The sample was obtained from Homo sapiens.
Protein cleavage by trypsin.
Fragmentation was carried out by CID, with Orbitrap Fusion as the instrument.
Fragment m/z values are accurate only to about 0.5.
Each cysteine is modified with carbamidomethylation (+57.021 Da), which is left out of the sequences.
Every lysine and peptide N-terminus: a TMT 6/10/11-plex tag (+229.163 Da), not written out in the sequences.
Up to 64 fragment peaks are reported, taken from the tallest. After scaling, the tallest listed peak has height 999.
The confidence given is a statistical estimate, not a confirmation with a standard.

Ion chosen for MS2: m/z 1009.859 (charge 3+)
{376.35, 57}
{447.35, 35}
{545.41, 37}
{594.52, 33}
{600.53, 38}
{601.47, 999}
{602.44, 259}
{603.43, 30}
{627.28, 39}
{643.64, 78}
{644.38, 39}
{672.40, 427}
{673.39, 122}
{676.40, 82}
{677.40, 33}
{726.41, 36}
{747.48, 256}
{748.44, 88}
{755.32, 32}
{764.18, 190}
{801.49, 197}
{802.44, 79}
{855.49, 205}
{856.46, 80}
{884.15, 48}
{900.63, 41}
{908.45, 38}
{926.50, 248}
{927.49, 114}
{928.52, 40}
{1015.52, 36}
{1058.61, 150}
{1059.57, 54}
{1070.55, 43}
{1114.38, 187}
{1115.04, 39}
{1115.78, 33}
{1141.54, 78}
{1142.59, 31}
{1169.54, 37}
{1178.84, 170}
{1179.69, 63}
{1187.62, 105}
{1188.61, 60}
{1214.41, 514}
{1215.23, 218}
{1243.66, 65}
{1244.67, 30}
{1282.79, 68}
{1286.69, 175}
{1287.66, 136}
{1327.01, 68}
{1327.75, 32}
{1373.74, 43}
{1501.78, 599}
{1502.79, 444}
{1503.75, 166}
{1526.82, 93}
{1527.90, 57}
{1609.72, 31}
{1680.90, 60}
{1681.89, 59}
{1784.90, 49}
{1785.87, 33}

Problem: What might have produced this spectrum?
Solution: TDVMAPDVEVSQPSVEVDVEAPGAK (99%)

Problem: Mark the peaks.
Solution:
y(1)	376.35
y(2)	447.35
y(4)	601.47
y(5)	672.40
y(6)	801.49
y(7)	900.63
y(8)	1015.52
y(10)	1243.66
y(13)	1526.82
y(13)++	764.18
b(3)	545.41
b(4)	676.40
b(5)	747.48
b(8)	1058.61
b(9)	1187.62
b(10)	1286.69
b(11)	1373.74
b(12)	1501.78
b(15)	1784.90
b(19)++	1114.38
b(20)++	1178.84
b(21)++	1214.41
b(15)-H2O++	884.15
y(4) isotope	602.44
y(5) isotope	673.39
b(4) isotope	677.40
b(5) isotope	748.44
y(6) isotope	802.44
b(8) isotope	1059.57
b(9) isotope	1188.61
y(10) isotope	1244.67
b(10) isotope	1287.66
b(12) isotope	1502.79
y(13) isotope	1527.90
b(15) isotope	1785.87

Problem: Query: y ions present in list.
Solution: y1, y2, y4, y5, y6, y7, y8, y10 and y13.